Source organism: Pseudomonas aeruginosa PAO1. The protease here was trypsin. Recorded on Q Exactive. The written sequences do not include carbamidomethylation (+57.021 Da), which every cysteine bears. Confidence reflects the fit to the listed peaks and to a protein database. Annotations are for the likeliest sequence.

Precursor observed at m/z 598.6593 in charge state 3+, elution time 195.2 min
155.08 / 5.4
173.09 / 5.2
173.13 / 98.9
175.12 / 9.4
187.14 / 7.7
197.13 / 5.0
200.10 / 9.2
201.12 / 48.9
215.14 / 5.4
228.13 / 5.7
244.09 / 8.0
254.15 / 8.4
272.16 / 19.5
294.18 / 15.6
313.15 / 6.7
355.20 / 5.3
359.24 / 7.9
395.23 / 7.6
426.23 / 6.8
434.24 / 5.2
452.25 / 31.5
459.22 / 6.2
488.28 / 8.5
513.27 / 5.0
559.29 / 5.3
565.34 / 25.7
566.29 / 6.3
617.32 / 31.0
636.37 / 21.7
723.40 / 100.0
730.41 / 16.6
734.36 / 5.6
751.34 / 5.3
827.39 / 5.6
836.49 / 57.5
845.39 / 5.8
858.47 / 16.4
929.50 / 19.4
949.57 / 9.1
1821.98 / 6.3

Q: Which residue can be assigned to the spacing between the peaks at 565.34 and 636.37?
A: It works out to 71.03, which fits alanine (A) (residue mass 71.04).

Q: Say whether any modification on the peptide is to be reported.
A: No modification to report.

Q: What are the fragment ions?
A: 155.08 -> int AT-H2O; 173.09 -> int AT; 173.13 -> a2; 201.12 -> b2; 244.09 -> int DQ; 254.15 -> b3-H2O; 272.16 -> b3; 294.18 -> y2; 355.20 -> b4-H2O; 395.23 -> y3; 426.23 -> b5-H2O; 434.24 -> y4-H2O; 452.25 -> y4; 513.27 -> b6-H2O; 565.34 -> y5; 636.37 -> y6; 723.40 -> y7; 827.39 -> b9-H2O; 836.49 -> y8; 845.39 -> b9; 949.57 -> y9

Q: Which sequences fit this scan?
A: SLATASADQLISALGTFK
Probability: 0.99

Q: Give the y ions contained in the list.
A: y2, y3, y4, y5, y6, y7, y8 and y9.

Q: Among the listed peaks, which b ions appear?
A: b2, b3 and b9.

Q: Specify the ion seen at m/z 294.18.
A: The signal at m/z 294.18 is annotated y2: the last 2 residues (FK), charge 1+.

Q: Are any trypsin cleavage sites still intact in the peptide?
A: No missed sites.